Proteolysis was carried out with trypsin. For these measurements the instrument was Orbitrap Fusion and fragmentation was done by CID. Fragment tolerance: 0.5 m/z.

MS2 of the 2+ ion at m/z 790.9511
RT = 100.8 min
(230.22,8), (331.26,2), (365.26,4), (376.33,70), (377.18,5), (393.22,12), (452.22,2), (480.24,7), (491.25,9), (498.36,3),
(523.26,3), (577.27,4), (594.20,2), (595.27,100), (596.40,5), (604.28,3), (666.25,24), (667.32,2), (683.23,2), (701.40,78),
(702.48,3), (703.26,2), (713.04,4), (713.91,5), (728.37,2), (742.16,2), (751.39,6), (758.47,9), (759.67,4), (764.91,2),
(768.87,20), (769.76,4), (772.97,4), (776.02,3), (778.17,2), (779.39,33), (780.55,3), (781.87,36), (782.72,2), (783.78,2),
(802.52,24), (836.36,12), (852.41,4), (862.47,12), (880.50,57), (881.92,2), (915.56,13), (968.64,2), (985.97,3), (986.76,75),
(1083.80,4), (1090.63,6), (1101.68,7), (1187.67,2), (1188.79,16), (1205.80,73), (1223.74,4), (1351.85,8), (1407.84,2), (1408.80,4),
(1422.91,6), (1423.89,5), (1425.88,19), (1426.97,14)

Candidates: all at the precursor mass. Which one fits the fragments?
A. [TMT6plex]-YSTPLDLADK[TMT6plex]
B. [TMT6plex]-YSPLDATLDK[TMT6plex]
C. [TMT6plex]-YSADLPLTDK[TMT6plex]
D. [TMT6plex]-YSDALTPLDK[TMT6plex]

[TMT6plex]-YSDALTPLDK[TMT6plex], listed as D.

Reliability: high
Fragment matches: a1 at 365.26; y1 at 376.33; y1 M+1 at 377.18; b1 at 393.22; a2 at 452.22; b2 at 480.24; y2 at 491.25; b3-H2O at 577.27; b3 at 595.27; b3 M+1 at 596.40; y3 at 604.28; b4 at 666.25; b4 M+1 at 667.32; y4 at 701.40; y4 M+1 at 702.48; a5 at 751.39; b5 at 779.39; b5 M+1 at 780.55; parent-H2O 2+ at 781.87; y5 at 802.52; a6 at 852.41; b6-H2O at 862.47; b6 at 880.50; y6 at 915.56; y7-H2O at 968.64; y7 at 986.76; b8 at 1090.63; y8 at 1101.68; b9-H2O at 1187.67; y9 at 1188.79; b9 at 1205.80